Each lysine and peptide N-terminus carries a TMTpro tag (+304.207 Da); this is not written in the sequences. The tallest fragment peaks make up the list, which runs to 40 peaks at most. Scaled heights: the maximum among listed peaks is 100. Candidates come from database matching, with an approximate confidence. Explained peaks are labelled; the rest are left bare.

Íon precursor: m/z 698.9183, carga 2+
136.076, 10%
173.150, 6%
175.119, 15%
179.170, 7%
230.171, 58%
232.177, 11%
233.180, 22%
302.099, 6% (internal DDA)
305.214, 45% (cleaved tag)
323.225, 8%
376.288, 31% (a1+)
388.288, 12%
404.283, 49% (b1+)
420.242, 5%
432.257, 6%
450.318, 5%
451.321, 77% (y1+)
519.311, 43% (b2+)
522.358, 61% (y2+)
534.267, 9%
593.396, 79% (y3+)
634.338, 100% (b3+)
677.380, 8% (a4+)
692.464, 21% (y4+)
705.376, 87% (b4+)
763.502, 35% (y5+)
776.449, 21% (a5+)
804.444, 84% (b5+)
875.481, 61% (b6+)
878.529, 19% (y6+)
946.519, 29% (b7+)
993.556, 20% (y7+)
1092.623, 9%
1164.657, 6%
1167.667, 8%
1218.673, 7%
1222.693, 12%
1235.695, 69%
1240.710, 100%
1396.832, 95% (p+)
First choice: VDDAVAAK (99%)
Molecular formula: C49[13C]14H107N11[15N]4O19
Cleavages seen: 7 of 7
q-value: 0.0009
Species: Homo sapiens

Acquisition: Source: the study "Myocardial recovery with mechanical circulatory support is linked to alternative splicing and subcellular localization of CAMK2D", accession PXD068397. The sample analysed here came from Homo sapiens. Enzyme used for proteolysis: trypsin. Mass spectrometer: Q Exactive HF-X. Processing: isotope clusters collapsed and converted to charge 1; other peaks left as measured.